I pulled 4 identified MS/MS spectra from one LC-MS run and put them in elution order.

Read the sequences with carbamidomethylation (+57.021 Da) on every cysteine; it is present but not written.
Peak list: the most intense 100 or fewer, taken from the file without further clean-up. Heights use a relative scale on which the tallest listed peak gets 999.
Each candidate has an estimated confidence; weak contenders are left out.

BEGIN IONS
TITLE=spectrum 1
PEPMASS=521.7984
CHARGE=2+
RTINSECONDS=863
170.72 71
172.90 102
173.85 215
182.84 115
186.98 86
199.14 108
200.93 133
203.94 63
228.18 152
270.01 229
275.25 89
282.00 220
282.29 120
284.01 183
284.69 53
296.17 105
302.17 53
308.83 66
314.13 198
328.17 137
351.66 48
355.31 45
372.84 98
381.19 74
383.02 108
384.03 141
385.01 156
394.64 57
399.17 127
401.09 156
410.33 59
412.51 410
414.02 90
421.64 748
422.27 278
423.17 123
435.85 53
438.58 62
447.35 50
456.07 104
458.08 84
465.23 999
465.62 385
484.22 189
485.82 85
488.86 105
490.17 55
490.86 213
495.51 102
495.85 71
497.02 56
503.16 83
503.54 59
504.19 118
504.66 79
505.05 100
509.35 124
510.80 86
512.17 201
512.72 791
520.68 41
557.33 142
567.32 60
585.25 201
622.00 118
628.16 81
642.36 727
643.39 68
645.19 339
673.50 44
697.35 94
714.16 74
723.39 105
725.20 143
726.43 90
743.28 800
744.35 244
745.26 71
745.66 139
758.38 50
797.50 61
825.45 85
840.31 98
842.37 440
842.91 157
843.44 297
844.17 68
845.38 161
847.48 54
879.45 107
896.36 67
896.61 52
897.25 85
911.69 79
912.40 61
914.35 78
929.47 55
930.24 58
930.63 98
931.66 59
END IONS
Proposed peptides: {"ISVTGTVTHK": "99%"}
Matched intensity: 43%
Peak labels: y9 2+ = 465.23; y7 = 743.28; prec-H2O 2+ = 512.72; y8 2+ = 421.64; y6 = 642.36; y8 = 842.37; y7 isotope = 744.35; b3-H2O = 282.00; y5 = 585.25; y4 = 484.22; y2 = 284.01; b4 = 401.09; y3 = 385.01; b2 = 200.93; b4-H2O = 383.02; a2 = 172.90; b5 = 458.08; y6 isotope = 643.39; b9 = 896.36; y9-NH3 = 912.40; y5-H2O = 567.32; y9 = 929.47

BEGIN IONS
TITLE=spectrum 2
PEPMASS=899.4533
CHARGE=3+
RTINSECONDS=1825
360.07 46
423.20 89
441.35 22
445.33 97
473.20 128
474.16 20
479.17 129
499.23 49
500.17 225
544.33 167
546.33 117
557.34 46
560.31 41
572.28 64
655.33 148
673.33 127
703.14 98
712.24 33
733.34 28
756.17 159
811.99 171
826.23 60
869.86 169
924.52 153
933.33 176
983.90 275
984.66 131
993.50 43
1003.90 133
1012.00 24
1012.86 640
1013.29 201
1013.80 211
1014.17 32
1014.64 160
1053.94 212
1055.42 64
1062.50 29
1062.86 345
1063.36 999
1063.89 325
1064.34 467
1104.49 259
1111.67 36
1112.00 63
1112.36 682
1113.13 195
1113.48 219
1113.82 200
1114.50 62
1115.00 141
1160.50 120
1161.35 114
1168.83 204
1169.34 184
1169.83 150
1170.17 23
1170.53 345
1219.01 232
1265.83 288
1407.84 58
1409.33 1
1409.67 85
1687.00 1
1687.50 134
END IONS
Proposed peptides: {"MEVLVTGTEDNTPVSITSSQANFKK": "90%"}
Matched intensity: 40%
Peak labels: y20 2+ = 1063.36; y21 2+ = 1112.36; y19 2+ = 1012.86; y18 2+ = 983.90; y23 2+ = 1219.01; y22 2+ = 1169.34; y17 2+ = 933.33; a5 = 544.33; y17-H2O 2+ = 924.52; y12 2+ or b6-H2O = 655.33; b4 = 473.20; b6 = 673.33; a4 = 445.33; b5 = 572.28; b3 = 360.07; y9-NH3 = 993.50; b7-H2O = 712.24; b4 isotope = 474.16; b16 = 1687.00

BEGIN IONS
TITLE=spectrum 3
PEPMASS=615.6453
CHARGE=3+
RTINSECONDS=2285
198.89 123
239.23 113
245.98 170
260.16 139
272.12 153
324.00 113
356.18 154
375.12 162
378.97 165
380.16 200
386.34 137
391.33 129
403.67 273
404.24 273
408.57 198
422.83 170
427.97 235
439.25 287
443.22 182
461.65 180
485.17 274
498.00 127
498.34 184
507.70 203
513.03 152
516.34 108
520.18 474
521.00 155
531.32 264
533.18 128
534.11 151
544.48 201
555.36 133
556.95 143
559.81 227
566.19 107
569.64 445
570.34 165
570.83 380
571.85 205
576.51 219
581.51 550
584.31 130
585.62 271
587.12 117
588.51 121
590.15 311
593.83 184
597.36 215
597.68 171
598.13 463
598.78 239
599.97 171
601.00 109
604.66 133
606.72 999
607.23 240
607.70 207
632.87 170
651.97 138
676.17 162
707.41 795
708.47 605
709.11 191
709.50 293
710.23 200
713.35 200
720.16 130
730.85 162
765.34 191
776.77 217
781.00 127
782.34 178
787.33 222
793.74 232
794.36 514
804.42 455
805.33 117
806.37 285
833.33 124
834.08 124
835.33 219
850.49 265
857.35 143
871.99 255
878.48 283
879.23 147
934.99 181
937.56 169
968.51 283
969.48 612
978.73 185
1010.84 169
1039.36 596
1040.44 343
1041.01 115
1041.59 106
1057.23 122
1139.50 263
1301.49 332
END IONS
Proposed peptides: {"FPGTEYSWAVYNLGLK": "90%"}
Matched intensity: 19%
Peak labels: y6 = 707.41; b9 = 1039.36; b9 2+ = 520.18; b10 2+ = 569.64; b9 isotope = 1040.44; b11 = 1301.49; y8 2+ = 439.25; y7 = 806.37; b8 = 968.51; y5 = 544.48; b7 = 782.34; y2 = 260.16

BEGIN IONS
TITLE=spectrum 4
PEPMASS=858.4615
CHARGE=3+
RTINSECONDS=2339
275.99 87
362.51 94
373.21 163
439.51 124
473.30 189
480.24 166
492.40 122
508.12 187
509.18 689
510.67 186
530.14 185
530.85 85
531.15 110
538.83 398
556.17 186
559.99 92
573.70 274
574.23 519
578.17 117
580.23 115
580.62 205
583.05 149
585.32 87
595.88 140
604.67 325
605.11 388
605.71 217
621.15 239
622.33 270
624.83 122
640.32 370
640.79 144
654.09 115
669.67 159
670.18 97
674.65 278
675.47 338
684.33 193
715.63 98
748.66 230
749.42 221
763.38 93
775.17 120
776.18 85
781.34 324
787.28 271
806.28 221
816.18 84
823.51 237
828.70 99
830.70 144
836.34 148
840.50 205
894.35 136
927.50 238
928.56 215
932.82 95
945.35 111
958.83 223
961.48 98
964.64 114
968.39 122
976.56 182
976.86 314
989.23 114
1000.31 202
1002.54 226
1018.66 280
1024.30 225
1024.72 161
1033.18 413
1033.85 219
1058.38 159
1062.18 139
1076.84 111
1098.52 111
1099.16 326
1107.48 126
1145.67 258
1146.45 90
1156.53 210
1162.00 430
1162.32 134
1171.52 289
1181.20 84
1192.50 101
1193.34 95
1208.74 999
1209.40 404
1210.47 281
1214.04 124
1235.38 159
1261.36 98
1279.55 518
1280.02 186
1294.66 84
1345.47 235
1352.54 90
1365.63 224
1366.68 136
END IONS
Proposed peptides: {"TYVKGDVITVSMAPFQTILFQSK": "99%"}
Matched intensity: 24%
Peak labels: y10 = 1208.74; y4 = 509.18; y11 = 1279.55; b19 2+ = 1033.18; b10 2+ = 538.83; y11 2+ = 640.32; b18 2+ = 976.86; y5 = 622.33; b13 = 1365.63; y7 = 836.34; b13 isotope = 1366.68; b22 2+ = 1214.04; y8 = 964.64; b7 = 763.38; b12 = 1294.66

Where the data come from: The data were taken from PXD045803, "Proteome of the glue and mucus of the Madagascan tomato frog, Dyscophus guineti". Sample species: Dyscophus guineti. The study asks which proteins give the defensive skin glue of the tomato frog Dyscophus guineti its adhesive properties. Glue (dorsal skin adhesive secretion) and mucus (limb skin secretion) from three adult frogs were compared by label-free shotgun proteomics, searched against a dorsal skin transcriptome. Peptides were generated by digestion with trypsin. MS/MS acquired on Q Exactive. Fragment m/z values are accurate only to about 0.5.